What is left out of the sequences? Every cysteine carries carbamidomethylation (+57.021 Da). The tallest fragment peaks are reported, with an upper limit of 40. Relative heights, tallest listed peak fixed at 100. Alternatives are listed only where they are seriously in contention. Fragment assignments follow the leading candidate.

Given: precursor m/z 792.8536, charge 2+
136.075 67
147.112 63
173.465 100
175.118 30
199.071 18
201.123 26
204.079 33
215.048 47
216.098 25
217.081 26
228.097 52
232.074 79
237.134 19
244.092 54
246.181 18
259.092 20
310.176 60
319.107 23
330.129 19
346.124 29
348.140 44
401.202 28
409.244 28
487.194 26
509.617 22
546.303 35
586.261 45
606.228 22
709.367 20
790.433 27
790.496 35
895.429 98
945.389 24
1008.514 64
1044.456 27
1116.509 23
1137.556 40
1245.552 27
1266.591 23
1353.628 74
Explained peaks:
y1 +K	147.112
y2 +Y	310.176
y3 +V	409.244
y4 +H	546.303
y5 +Y	709.367
y7 +GE	895.429
y8 +L	1008.514
y9 +E	1137.556
y10 +E	1266.591
y11 +S	1353.628
b2 +AC	232.074
b3 +S	319.107
a2	204.079
internal-SE-H2O	199.071
internal-SE	217.081
internal-HV	237.134
internal-EE	259.092
internal-SEE	346.124
internal-GEYH	487.194
Y immonium	136.075
Proposed peptide: ACSEELGEYHVYK 99%
Precursor mass error: +0.0 ppm
Intensity explained: 55%
Backbone bonds with an ion: 10 of 12
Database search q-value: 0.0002
Precursor neutral mass: 1583.693 Da
Residues whose order the peaks leave open: A1-C2, G7-E8

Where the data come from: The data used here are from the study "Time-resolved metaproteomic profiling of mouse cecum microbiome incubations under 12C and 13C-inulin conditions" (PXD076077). Enzyme: trypsin. MS instrument: Orbitrap Fusion | fragmentation: HCD.